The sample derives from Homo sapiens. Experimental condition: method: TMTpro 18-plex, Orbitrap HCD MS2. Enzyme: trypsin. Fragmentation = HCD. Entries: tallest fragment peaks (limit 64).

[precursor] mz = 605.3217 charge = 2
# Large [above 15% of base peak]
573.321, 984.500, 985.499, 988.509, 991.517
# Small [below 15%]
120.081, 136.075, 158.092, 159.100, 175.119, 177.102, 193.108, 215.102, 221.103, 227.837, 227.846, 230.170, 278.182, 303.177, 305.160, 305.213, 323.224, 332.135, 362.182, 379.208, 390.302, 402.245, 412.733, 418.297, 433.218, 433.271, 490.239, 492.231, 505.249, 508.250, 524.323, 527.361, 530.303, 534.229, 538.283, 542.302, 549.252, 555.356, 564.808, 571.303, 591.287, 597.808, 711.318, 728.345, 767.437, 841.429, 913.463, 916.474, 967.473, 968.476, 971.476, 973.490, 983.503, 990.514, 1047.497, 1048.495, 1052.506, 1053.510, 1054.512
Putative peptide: [TMTpro]-LHM[Oxidation]EGFR - 0.99
Modified residues: a TMTpro tag on the N-terminus and oxidation on M3; Calculated monoisotopic mass: 1208.6297 Da; Matched intensity: 49%; Source protein: Protein lin-28 homolog A (LIN28A, Q9H9Z2); Location: 79-85; Protein's organism: Homo sapiens
Peaks accounted for: 175.119 -> y1, 379.208 -> y3, 508.250 -> y4, 418.297 -> b1, 555.356 -> b2, 158.092 -> y1-NH3, 305.160 -> y2-NH3, 362.182 -> y3-NH3, 490.239 -> y4-H2O, 591.287 -> y5-CH4SO, 728.345 -> y6-CH4SO, 767.437 -> b4-CH4SO, 390.302 -> a1, 527.361 -> a2, 573.321 -> p-CH4SO^2+, 120.081 -> immonium F, 305.213 -> cleaved tag